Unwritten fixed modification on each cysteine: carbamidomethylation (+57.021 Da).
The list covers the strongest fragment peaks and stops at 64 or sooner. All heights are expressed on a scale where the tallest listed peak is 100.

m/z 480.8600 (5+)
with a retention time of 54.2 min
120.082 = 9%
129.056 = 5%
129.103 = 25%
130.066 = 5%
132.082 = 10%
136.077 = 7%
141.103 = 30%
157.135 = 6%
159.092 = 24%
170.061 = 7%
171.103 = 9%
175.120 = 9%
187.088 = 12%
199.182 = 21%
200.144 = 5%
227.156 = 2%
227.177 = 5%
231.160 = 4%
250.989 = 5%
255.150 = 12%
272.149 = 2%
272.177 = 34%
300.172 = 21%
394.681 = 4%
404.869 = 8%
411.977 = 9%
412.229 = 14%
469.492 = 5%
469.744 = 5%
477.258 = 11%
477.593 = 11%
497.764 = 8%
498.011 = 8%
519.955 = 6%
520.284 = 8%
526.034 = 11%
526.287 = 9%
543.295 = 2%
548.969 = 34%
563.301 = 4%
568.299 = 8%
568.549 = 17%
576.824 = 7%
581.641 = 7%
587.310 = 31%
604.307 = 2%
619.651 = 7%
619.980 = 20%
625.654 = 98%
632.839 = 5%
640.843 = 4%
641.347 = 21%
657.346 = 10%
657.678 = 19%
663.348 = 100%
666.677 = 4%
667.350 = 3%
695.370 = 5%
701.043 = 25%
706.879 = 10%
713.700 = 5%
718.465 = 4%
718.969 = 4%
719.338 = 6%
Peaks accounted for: y1 175.120, y11+++ 477.258, y12+++ 519.955, y13+++ 548.969, y14+++ 587.310, y15+++ 625.654, y16+++ 663.348, y17+++ 701.043, b2 300.172, a2 272.177, internal LL-CO 199.182, internal LL 227.177, immonium W 159.092, y11+++ isotope 477.593
What it could be:
1. LWLLDDSKTWWRVRNAANR: 98%
Elemental formula: C109H166N34O28; Theoretical neutral mass: 2399.2611 Da; Precursor error: +1.1 ppm; Explained intensity: 51%; Order taken from the database: L1-W2, T9-N18

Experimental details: Sample from Homo sapiens. Proteins were cut into peptides with trypsin. Fragmentation was carried out by HCD.